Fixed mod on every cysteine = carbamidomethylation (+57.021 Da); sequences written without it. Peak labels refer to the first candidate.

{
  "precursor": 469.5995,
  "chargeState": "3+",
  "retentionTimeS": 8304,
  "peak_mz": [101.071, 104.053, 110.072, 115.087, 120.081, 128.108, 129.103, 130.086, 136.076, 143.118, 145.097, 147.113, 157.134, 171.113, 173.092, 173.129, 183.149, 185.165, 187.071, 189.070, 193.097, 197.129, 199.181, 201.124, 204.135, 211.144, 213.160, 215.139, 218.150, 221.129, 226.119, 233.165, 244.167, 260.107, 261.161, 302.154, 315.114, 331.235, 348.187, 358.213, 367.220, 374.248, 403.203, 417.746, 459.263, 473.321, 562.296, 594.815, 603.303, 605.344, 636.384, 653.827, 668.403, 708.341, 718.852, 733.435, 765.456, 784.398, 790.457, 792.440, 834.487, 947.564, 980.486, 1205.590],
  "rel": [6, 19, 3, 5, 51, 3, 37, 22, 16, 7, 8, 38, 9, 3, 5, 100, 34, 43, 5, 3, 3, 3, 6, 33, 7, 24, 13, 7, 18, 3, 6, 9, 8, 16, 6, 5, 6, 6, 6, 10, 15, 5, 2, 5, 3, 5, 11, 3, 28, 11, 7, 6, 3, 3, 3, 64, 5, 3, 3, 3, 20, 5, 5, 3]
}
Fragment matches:
147.113,y1
374.248,y3
473.321,y4
636.384,y5
733.435,y6
367.220,y6++
834.487,y7
417.746,y7++
947.564,y8
201.124,b2
129.103,y1-H2O
130.086,y1-NH3
173.129,a2
244.167,a3
143.118,internal VA-CO
171.113,internal VA
189.070,internal GM
197.129,internal LT-H2O
215.139,internal LT
260.107,internal AGM
302.154,internal GML
403.203,internal GMLT
104.053,imm(M)
136.076,imm(Y)
Best match: SLAGMLTPYVARK
P(correct): 98%
Share of listed intensity explained: 53%
Taxon: Homo sapiens
Measured neutral mass: 1405.777 Da
Order not fixed by the main ion series: S1-L2, A3-M5, A11-R12

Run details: Species: Homo sapiens. Recorded for this sample: method: Q Exactive, LC-MS/MS. Proteolytic enzyme: trypsin. For these spectra the fragmentation method was HCD.